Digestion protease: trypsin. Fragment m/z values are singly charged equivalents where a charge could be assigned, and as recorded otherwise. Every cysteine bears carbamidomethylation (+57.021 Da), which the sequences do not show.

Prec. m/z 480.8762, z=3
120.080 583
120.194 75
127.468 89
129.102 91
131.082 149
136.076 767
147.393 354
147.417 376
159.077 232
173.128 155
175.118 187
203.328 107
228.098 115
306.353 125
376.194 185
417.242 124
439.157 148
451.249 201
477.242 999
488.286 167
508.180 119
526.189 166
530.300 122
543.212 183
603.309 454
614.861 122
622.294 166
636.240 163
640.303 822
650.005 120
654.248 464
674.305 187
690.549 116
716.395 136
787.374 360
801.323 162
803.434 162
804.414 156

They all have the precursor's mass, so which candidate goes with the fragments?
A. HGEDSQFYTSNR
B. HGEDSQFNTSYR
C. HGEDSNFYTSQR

Choice A (HGEDSQFYTSNR). Matching the b and y ions to the spectrum gives 9 for A, 7 for B and 3 for C.

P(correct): 0.99
What each peak is: 120.08 [immonium F], 136.08 [immonium Y], 175.12 [y1], 376.19 [y3], 439.16 [b4], 477.24 [y4], 508.18 [b5-H2O], 526.19 [b5], 622.29 [y5-H2O], 636.24 [b6-H2O], 640.30 [y5], 654.25 [b6], 787.37 [y6], 801.32 [b7]